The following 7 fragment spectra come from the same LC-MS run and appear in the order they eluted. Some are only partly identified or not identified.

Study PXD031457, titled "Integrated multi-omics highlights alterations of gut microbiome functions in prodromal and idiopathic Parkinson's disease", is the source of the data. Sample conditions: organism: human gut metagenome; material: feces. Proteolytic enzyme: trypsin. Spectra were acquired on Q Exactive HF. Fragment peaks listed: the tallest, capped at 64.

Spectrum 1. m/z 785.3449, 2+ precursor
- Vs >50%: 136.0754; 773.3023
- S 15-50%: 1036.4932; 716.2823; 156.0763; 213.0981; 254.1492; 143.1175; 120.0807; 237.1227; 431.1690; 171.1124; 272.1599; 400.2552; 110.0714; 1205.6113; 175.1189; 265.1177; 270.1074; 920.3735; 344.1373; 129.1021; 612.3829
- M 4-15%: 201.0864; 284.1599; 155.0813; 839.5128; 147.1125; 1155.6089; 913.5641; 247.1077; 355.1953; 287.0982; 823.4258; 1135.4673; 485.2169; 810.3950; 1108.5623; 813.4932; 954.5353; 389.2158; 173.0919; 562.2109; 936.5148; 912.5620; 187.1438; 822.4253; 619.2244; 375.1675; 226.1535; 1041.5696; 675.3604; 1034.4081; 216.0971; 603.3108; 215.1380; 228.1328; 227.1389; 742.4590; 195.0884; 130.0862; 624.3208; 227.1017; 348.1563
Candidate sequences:
* GLTYTNFGPGMSMGH (confidence 99%)
Fragment ions: immonium H at 110.07, immonium F at 120.08, immonium Y at 136.08, a(2) at 143.12, int. GP at 155.08, y(1) at 156.08, b(2) at 171.11, int. LT-CO at 187.14, y(2)-H2O at 195.09, y(2) at 213.10, int. LT at 215.14, int. TN at 216.10, int. TY-CO at 237.12, int. TY-H2O at 247.11, b(3)-H2O at 254.15, int. TY at 265.12, b(3) at 272.16, y(3) at 344.14, y(4) at 431.17, y(5) at 562.21, y(6) at 619.22, y(7) at 716.28, y(8) at 773.30, y(9) at 920.37, y(10) at 1034.41, y(11) at 1135.47

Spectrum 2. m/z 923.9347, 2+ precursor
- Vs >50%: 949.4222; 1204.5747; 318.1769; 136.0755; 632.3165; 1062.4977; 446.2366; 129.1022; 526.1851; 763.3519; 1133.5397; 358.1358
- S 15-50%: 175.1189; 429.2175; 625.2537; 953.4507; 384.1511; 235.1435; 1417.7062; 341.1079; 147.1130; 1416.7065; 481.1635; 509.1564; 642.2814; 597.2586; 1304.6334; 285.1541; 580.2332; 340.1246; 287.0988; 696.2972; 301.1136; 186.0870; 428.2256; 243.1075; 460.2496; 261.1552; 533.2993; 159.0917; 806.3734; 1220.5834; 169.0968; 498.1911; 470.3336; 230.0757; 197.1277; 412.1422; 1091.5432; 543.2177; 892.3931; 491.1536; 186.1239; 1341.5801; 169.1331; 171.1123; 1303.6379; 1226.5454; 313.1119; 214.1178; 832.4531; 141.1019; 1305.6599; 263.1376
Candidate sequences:
* AGNDANVAALGEMWQGGGK as its M+1 isotope (confidence 99%)
Fragment ions: y(1)-H2O at 129.10, y(1) at 147.11, immonium W at 159.09, int. VA at 171.11, int. AN at 186.09, y(2)-H2O at 186.12, int. NV at 214.12, int. ND at 230.08, b(3) at 243.11, y(3) at 261.16, int. ANV at 285.15, int. GND at 287.10, int. NDA at 301.11, y(4) at 318.18, b(4)-H2O at 340.12, b(4)-NH3 at 341.11, b(4) at 358.14, b(5)-NH3 at 412.14, y(5)-NH3 at 429.22, y(5) at 446.24, b(6)-NH3 at 526.19, b(6) at 543.22, b(7)-NH3 at 625.25, y(6) at 632.32, b(7) at 642.28, b(8)-NH3 at 696.30, y(7) at 763.35, y(8) at 892.39, y(9) at 949.42, y(10) at 1062.50, y(11) at 1133.54, y(12) at 1204.57, y(13) at 1303.64, y(13) iso1 at 1304.63, y(14) at 1417.71

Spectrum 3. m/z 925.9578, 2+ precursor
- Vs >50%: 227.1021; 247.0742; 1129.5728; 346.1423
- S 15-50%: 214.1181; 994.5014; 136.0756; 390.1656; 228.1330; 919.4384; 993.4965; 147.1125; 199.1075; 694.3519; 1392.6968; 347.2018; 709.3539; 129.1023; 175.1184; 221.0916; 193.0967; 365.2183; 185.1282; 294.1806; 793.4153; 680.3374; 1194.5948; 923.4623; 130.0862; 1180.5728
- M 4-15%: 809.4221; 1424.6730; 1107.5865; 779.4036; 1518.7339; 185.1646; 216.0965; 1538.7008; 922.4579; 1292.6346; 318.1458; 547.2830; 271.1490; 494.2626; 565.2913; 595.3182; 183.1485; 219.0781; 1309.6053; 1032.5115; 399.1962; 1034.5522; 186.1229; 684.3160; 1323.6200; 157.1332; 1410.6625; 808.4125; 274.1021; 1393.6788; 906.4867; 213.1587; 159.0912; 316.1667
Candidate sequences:
* MDVIGNNIANVNTEAFK as its M+1 isotope (confidence 85%)
* MDVIGN[Deamidated]NIANVNTEAFK (confidence 5%)
* MDVIGNN[Deamidated]IANVNTEAFK (confidence 5%)
Deamidation and a 13C precursor both add about 1 Da.
Fragment ions (best match): y(1)-H2O at 129.10, y(1)-NH3 at 130.09, y(1) at 147.11, a(2) at 219.08, b(2) at 247.07, y(2) at 294.18, a(3) at 318.15, b(3) at 346.14, y(3) at 365.22, int. IGNN at 399.20, y(4) at 494.26, y(6) at 709.35, y(15)-H2O++ at 793.42, y(7) at 808.41, y(7) iso1 at 809.42, y(8) at 922.46, y(8) iso1 at 923.46, y(9) at 993.50, y(9) iso1 at 994.50

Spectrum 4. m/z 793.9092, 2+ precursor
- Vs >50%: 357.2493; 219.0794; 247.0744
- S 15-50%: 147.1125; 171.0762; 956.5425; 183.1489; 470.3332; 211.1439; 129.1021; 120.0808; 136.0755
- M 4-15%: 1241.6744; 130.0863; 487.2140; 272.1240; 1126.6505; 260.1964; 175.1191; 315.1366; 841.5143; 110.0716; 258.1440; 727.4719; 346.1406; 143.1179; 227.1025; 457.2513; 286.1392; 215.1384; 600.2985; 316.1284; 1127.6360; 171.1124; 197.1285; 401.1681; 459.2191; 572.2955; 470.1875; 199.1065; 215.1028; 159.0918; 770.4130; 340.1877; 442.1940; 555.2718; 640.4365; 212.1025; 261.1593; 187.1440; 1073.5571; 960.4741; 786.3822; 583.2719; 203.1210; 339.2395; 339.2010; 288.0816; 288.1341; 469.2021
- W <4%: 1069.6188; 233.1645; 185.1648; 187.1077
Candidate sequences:
* DMVDGLN[Deamidated]NSGIIPIK (confidence 95%)
Fragment ions: y(1)-H2O at 129.10, y(1)-NH3 at 130.09, int. GL-CO at 143.12, y(1) at 147.11, int. GL at 171.11, int. IP-CO at 183.15, int. VD-CO at 187.11, int. IP at 211.14, int. VD at 215.10, a(2) at 219.08, b(2) at 247.07, int. SGI at 258.14, y(2) at 260.20, int. VDG at 272.12, int. DGL at 286.14, y(3)-H2O at 339.24, b(3) at 346.14, y(3) at 357.25, int. DGLN[Deamidated] at 401.17, y(4) at 470.33, y(6) at 640.44, y(7) at 727.47, y(8) at 841.51, y(9) at 956.54, y(10) at 1069.62, y(11) at 1126.65, y(12) at 1241.67

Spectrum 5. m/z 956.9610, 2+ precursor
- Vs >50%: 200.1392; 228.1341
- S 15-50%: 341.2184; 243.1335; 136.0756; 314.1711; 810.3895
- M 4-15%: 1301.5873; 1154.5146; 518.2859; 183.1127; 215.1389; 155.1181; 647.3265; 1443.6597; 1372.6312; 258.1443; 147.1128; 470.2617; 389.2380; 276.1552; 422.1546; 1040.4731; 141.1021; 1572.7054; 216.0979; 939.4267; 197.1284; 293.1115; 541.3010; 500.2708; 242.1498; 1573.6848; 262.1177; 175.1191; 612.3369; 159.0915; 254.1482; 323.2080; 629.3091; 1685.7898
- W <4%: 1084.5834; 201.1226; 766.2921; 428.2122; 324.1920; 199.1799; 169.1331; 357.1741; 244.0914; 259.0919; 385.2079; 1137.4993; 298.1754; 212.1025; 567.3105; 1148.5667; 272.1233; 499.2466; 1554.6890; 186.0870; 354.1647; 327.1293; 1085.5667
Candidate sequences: unidentified

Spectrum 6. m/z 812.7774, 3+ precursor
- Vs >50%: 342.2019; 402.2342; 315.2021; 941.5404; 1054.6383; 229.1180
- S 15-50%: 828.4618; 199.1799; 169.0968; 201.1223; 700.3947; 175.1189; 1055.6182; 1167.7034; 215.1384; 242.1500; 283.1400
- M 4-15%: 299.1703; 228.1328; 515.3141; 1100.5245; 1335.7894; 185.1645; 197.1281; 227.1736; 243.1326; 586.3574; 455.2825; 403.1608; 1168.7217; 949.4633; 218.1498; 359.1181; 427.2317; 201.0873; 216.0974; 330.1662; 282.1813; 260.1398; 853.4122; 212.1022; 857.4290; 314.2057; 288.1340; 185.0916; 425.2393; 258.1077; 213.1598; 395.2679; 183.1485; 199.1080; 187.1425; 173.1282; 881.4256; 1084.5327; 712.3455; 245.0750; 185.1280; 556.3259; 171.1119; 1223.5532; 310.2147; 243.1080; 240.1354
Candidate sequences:
* IDIITWDENPAILIQNALSPAK as its M+1 isotope (confidence 99%)
Fragment ions: int. PA at 169.10, int. SP at 185.09, int. AI at 185.13, int. IT-CO at 187.14, int. IT-H2O at 197.13, int. II-CO at 199.18, a(2) at 201.12, int. NP at 212.10, int. IT at 215.14, y(2) at 218.15, int. II at 227.17, b(2) at 229.12, int. IQ at 242.15, int. QN at 243.11, int. DE at 245.08, int. TW-CO at 260.14, int. PAI at 282.18, int. NPA at 283.14, int. TW at 288.13, int. NAL at 299.17, a(3) at 314.21, y(3) at 315.20, b(3) at 342.20, int. DEN at 359.12, int. PAIL at 395.27, y(4) at 402.23, int. TWD at 403.16, int. IQNA at 427.23, b(4) at 455.28, y(5) at 515.31, b(5) at 556.33, y(6) at 586.36, y(7) at 700.39, y(8) at 828.46, b(7) at 857.43, y(9) at 941.54, y(10) at 1054.64, b(9) at 1100.52, y(11) at 1167.70, y(13) at 1335.79

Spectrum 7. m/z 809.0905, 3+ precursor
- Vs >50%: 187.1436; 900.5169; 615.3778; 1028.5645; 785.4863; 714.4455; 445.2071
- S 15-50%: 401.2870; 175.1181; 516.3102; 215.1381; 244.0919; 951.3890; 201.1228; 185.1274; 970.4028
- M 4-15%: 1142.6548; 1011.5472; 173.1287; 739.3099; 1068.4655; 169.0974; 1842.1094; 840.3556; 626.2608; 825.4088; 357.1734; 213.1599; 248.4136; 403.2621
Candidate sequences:
* TIPAFEMYTEVLQDAVVDLIR as its M+2 isotope (confidence 90%)
Fragment ions: int. PA at 169.10, y(1) at 175.12, a(2) at 187.14, int. VL at 213.16, b(2) at 215.14, int. QD at 244.09, int. LQD at 357.17, y(3) at 401.29, int. PAFE at 445.21, y(4) at 516.31, y(5) at 615.38, y(6) at 714.45, int. PAFEMY at 739.31, y(7) at 785.49, y(8) at 900.52, y(9)-NH3 at 1011.55, y(9) at 1028.56